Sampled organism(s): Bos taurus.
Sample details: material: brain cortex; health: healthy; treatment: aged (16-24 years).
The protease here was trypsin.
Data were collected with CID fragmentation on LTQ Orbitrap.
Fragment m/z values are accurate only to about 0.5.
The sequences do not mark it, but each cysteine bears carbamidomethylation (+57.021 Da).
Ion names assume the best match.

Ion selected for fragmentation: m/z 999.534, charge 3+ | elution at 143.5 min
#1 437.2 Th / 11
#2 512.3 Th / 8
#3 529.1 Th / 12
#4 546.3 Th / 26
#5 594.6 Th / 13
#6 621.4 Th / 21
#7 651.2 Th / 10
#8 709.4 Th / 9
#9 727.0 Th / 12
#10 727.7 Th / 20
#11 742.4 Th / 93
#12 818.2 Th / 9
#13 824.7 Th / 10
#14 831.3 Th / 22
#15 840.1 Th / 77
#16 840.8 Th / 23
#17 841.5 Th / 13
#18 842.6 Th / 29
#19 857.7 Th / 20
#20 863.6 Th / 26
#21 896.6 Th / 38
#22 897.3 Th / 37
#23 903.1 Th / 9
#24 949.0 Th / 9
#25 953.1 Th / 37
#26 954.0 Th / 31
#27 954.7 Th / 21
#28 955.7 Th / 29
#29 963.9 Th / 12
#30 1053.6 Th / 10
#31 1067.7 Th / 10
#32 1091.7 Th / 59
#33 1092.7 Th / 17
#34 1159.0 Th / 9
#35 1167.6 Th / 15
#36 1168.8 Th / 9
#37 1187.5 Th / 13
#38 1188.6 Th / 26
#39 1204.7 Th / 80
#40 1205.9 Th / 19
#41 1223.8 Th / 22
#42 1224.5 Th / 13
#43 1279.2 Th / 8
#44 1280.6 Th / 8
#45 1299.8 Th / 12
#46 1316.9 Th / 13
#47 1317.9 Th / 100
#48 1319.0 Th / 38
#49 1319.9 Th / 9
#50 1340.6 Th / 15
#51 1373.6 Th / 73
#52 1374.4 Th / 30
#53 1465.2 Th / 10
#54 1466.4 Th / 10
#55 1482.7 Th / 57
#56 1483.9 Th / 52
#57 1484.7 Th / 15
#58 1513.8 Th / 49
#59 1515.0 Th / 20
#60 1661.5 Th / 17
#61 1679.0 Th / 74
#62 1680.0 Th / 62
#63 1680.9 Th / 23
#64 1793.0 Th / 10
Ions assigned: 1317.9 b13; 1204.7 b12; 840.1 y17++; 1679.0 y17; 1373.6 y28++; 1680.0 y17 isotope; 1091.7 b11; 1482.7 y15; 1483.9 y15 isotope; 1513.8 b15; 896.6 y18++; 1319.0 b13 isotope; 953.1 y19++; 863.6 b9; 546.3 b11++; 831.3 y17-H2O++; 1223.8 y25++; 621.4 b6; 954.7 y10; 1515.0 b15 isotope; 727.7 y8; 1092.7 b11 isotope; 1167.6 y12; 841.5 y9; 1299.8 b13-H2O; 437.2 b4; 1053.6 y11; 709.4 y8-H2O; 1168.8 y12 isotope; 1280.6 y26++
Possible identities:
- HIADLAGNAEVILPVPAFNVINGGSHAGNK isolated at M+1	probable, 90%
Modified residues: none | Molecular formula: C133H211N39O40 | Calculated mass: 2994.5676 Da | Measured neutral mass: 2995.580 Da (M+1 peak) | Residues the ladder does not order: H1-I2, A3-D4, G7-A9, E10-V11, P14-V15, P16-F18, G23-K30